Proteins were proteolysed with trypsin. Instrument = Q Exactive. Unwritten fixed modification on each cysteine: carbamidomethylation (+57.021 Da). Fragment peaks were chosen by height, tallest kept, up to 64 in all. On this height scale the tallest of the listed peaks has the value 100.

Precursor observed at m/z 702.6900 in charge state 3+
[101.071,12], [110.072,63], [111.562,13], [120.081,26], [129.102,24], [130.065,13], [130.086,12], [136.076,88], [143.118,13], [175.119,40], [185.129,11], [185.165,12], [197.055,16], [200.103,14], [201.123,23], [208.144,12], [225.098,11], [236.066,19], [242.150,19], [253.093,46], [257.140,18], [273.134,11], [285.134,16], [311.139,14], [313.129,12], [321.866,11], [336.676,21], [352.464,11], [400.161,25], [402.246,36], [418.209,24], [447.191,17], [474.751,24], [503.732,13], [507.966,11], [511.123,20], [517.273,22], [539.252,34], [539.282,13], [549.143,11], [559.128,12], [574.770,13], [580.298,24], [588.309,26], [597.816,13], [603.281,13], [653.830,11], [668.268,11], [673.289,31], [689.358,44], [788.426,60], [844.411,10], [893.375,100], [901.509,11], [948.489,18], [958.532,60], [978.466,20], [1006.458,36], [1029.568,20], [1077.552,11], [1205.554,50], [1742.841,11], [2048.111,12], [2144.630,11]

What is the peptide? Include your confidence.
RANDTDYGLAAGIVTADLNR
Est. probability: 0.99

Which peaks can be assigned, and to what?
893.375 -> b8, 136.076 -> immonium Y, 788.426 -> y7, 958.532 -> y9, 1205.554 -> b12, 689.358 -> y6, 175.119 -> y1, 1006.458 -> b9, 402.246 -> y3, 539.252 -> b10^2+, 673.289 -> b6, 588.309 -> y5, 201.123 -> int. VT, 517.273 -> y4, 978.466 -> a9, 1029.568 -> y10, 242.150 -> int. GLA, 447.191 -> b8^2+, 200.103 -> int. AAG, 574.770 -> b11^2+, 603.281 -> b12^2+, 503.732 -> b9^2+, 901.509 -> y8, 185.129 -> int. LA

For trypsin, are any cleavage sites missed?
Missed after R1; count 1.

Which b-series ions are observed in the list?
b6, b8, b9, b10, b11 and b12.